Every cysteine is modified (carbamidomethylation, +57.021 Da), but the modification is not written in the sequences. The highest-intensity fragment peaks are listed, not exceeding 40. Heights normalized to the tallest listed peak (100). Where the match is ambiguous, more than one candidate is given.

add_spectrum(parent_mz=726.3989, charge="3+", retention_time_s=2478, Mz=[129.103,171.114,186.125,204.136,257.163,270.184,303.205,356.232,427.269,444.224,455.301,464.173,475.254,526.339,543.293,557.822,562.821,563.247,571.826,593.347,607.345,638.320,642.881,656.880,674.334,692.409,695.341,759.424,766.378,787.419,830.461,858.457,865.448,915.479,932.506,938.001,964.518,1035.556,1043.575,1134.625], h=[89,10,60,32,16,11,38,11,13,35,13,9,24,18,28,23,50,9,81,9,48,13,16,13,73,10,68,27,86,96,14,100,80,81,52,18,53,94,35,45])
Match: RATDVMIAGKVAVVAGYGDVGK
P(correct): 99%
Molecular formula: C95H161N27O29S
Intensity explained: 89%
Cleavages seen: 16 of 21
Source protein: Adenosylhomocysteinase (AHCY, P23526)
Position in protein: 205-226
Organism: Homo sapiens
Neutral mass: 2176.175 Da
Residues the ladder does not order: R1-D4, G18-D19, G21-K22
Explained peaks:
  129.103 y1-H2O
  171.114 int VA
  186.125 y2-H2O
  204.136 y2
  257.163 int AGK
  270.184 int VAV
  303.205 y3
  356.232 int AGKV
  444.224 b4
  475.254 y5
  543.293 b5
  562.821 b11-H2O²⁺
  571.826 b11²⁺
  607.345 b12²⁺
  638.320 y6
  656.880 b13²⁺
  674.334 b6
  695.341 y7
  759.424 a7
  766.378 y8
  787.419 b7
  830.461 a8
  858.457 b8
  865.448 y9
  915.479 b9
  938.001 b19²⁺
  964.518 y10
  1035.556 y11
  1043.575 b10
  1134.625 y12

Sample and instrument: The sample analysed here came from Homo sapiens. The protease used was trypsin. Fragmentation | HCD.